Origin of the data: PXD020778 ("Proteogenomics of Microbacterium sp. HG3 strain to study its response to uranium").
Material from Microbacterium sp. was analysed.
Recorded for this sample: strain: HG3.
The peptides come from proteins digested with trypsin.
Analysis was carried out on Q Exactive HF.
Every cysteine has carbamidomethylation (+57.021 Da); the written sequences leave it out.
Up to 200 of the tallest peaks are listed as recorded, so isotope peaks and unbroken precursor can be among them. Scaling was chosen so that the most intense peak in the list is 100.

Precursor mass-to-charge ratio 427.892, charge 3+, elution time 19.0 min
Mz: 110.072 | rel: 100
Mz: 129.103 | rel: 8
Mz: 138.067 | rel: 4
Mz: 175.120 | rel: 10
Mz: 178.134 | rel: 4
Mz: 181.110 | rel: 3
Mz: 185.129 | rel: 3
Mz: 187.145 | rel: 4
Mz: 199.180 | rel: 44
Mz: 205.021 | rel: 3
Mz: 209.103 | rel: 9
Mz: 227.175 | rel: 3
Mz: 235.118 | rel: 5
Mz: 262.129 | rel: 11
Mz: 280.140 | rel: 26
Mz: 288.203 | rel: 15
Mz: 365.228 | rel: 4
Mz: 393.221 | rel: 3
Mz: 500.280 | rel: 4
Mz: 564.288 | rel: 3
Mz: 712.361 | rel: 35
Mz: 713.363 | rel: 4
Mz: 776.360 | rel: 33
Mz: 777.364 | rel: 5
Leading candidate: LLAAHPDM(+15.99)EIR 99%
Modified residues: oxidation on M8
Elemental formula: C55H92N16O17S
Explained intensity: 89%
Backbone bonds with an ion: 5 of 10
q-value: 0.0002
Stretches of unproven order: A3-H5, P6-D7, M8-E9
Fragment matches:
y1 175.12
y2 288.20
y4 564.29
y6 776.36
b2 227.18
y4-CH4SO 500.28
y6-CH4SO 712.36
a2 199.18
int. AH-CO 181.11
int. LA 185.13
int. AH 209.10
int. HP 235.12
int. AAH 280.14
int. LAAH 393.22
immonium H 110.07
y6-CH4SO 13C 713.36
y6 13C 777.36